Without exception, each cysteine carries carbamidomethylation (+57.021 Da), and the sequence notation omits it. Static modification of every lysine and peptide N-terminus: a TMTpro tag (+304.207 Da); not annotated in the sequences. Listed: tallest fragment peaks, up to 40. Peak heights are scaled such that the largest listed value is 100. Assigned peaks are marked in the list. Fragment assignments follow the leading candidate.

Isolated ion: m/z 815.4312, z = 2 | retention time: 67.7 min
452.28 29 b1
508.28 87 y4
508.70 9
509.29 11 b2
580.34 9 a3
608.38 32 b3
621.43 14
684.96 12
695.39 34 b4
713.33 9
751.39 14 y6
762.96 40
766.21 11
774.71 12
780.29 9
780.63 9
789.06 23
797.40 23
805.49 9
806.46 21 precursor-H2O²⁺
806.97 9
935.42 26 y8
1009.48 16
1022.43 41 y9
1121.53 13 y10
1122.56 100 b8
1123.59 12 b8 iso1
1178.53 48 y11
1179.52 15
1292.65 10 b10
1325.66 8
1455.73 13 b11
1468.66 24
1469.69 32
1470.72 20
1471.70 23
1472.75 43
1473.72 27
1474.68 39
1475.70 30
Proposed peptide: FGVSPSQDGLYR
Estimated confidence: 99%
Modified residues: only the fixed ones
Molecular formula: C67[13C]7H113N17[15N]2O22
Calculated monoisotopic mass: 1628.8483 Da
Precursor error: -0.3 ppm
Protein: Rifampin monooxygenase (KY5_0184, A0A291Q0U3)
Protein positions: 202-213
Neutral mass: 1628.848 Da
Residues whose order the peaks leave open: P5-S6, Q7-D8, G9-L10

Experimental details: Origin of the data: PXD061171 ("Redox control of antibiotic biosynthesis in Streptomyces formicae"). Material from Streptomyces formicae was analysed. Sample conditions: material: whole-cell biomass; medium: SFM agar; time: 5 days growth. Digested with trypsin. Acquisition: CID on Orbitrap Eclipse. Expect fragment mass errors of up to 0.5 m/z.